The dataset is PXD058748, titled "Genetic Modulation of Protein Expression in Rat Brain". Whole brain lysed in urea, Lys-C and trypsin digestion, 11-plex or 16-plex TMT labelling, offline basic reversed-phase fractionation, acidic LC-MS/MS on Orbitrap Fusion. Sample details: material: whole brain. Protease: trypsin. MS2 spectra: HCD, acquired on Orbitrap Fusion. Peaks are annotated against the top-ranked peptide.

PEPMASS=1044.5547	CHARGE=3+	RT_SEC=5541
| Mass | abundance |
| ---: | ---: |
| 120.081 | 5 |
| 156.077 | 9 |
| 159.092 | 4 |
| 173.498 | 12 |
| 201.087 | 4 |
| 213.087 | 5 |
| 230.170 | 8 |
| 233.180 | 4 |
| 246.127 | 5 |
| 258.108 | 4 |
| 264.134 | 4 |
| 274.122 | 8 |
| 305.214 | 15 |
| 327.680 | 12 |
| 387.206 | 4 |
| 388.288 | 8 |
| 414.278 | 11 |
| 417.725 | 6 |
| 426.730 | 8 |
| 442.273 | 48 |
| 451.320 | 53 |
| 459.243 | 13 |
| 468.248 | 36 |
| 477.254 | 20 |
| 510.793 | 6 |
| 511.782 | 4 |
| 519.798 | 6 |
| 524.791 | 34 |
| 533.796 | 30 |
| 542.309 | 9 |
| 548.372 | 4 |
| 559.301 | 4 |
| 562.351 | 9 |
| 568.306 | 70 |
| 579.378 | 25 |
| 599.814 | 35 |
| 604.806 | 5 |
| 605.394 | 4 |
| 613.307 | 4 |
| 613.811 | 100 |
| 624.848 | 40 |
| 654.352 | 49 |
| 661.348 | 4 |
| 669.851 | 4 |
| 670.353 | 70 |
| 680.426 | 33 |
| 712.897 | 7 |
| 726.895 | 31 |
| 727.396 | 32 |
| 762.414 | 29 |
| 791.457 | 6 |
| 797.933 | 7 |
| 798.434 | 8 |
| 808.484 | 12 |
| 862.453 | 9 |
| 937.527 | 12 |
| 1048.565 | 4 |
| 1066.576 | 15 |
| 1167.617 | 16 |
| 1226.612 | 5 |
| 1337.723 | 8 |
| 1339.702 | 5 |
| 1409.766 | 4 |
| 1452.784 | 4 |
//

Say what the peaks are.
* 451.320 = y1 +K(+304.21)
* 579.378 = y2 +Q
* 680.426 = y3 +T
* 808.484 = y4 +Q
* 937.527 = y5 +E
* 1167.617 = y7 +TE
* 1337.723 = y9 +GL
* 442.273 = b1 +(+304.21)-H
* 654.352 = b3 +PD
* 327.680 = b3^2+
* 426.730 = b5^2+ +PT
* 477.254 = b6^2+ +T
* 1066.576 = b7 +L
* 533.796 = b7^2+
* 1226.612 = b8 +C(+57.02)
* 613.811 = b8^2+
* 1339.702 = b9 +L
* 670.353 = b9^2+
* 1452.784 = b10 +I
* 726.895 = b10^2+
* 762.414 = b11^2+ +A
* 797.933 = b12^2+ +A
* 862.453 = b13^2+ +E
* 562.351 = y2-NH3
* 791.457 = y4-NH3
* 417.725 = b5-H2O^2+
* 468.248 = b6-H2O^2+
* 1048.565 = b7-H2O
* 524.791 = b7-H2O^2+
* 604.806 = b8-H2O^2+
* 661.348 = b9-H2O^2+
* 414.278 = a1
* 201.087 = int AE
* 213.087 = int PD
* 246.127 = int LC(+57.02)-CO
* 258.108 = int EQ
* 274.122 = int LC(+57.02)
* 387.206 = int LC(+57.02)L
* 305.214 = whole tag
* 727.396 = b10^2+ isotope
* 798.434 = b12^2+ isotope

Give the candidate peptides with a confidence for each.
(+304.21)-HPDPTTLC(+57.02)LIAAEAGLTEEQTQK(+304.21) - 99%

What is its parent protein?
Homeodomain-only protein (Hopx, Q78ZR5), residues 27 to 49.